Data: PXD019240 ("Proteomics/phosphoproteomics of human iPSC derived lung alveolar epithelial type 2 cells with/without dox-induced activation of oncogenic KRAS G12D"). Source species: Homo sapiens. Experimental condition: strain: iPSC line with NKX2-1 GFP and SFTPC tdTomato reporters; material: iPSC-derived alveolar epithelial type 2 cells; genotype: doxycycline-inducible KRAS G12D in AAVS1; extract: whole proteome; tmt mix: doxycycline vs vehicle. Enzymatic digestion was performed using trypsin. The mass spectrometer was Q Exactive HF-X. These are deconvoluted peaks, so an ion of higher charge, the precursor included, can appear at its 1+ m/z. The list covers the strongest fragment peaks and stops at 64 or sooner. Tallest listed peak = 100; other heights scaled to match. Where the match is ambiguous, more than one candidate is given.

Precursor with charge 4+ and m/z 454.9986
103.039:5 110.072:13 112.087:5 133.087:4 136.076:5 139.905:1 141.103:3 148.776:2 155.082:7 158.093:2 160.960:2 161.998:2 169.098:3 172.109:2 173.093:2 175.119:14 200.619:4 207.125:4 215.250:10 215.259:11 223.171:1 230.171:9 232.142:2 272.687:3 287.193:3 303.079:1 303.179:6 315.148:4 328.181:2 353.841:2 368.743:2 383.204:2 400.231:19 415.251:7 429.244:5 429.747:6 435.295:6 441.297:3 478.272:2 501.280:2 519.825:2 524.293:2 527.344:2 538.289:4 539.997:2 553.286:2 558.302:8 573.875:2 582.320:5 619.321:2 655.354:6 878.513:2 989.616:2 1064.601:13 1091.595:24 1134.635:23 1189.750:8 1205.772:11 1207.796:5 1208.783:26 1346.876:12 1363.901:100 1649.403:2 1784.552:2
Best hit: [+229.1629]-GQAGASRPHAPGTPAGR - 99%
Modifications: a TMT 6/10/11-plex tag on the N-terminus | Formula: C73[13C]4H126N27[15N]O23 | Theoretical neutral mass: 1815.9655 Da | Precursor mass error: -0.1 ppm | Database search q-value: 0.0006 | Source protein: Isoform 2 of ATP-dependent RNA helicase DDX54 (DDX54, Q8TDD1-2) | Protein positions: 803-819 | Order not shown by the fragments: A3-R7, P8-H9
Explained peaks: [(110.072, "H immonium"), (112.087, "R-NH3 immonium"), (158.093, "y1-NH3"), (175.119, "y1"), (200.619, "y4^2"), (230.171, "intact tag"), (232.142, "y2"), (287.193, "b1"), (303.179, "y3"), (328.181, "y7^2"), (383.204, "y4-NH3"), (400.231, "y4"), (415.251, "b2"), (429.244, "b7^2"), (501.280, "y5"), (558.302, "y6"), (655.354, "y7"), (1091.595, "b9")]